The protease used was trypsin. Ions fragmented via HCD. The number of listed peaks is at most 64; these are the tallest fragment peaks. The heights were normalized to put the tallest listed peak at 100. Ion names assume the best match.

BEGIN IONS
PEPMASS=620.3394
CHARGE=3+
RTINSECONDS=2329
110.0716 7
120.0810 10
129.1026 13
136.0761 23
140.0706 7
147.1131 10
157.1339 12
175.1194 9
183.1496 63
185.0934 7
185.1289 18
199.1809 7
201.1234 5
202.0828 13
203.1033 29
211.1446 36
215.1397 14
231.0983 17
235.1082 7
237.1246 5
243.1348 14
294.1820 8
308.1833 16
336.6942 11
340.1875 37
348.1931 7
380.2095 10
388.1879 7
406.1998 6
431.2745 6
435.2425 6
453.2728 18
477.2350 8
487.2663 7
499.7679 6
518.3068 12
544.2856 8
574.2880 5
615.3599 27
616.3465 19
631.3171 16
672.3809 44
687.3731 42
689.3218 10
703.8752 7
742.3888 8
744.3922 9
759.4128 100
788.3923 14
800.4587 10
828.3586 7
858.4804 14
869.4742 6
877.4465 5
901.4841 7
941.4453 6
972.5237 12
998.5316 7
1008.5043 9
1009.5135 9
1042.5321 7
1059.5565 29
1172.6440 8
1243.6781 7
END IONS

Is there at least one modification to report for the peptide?
No modifications to list.

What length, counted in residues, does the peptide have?
It contains 18 residues.

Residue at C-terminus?
Residue: lysine (K).

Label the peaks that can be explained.
147.1131,y1
431.2745,y4
518.3068,y5
615.3599,y6
308.1833,y6++
672.3809,y7
336.6942,y7++
759.4128,y8
380.2095,y8++
858.4804,y9
972.5237,y10
1059.5565,y11
1172.6440,y12
1243.6781,y13
703.8752,y14++
211.1446,b2
340.1875,b3
453.2728,b4
687.3731,b6
800.4587,b7
129.1026,y1-H2O
742.3888,y8-NH3
1042.5321,y11-NH3
869.4742,b8-H2O
183.1496,a2
157.1339,AI-CO internal
185.0934,PS internal
185.1289,AI internal
201.1234,IS internal
202.0828,SN internal
215.1397,LE-CO internal
235.1082,YA internal
243.1348,LE internal
348.1931,IYA internal
388.1879,EIY-H2O internal
406.1998,EIY internal
477.2350,EIYA internal
136.0761,imm(Y)

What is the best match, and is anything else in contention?
PLEIYAISNVSGPSAGRK
Estimated confidence: 99%

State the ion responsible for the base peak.
The annotation at m/z 759.4128 is y8, which stands for the last 8 residues (SGPSAGRK), charge 1+.

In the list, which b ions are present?
b2, b3, b4, b6 and b7.

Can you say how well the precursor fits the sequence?
The error is +0.8 ppm relative to the theoretical m/z of 620.3389.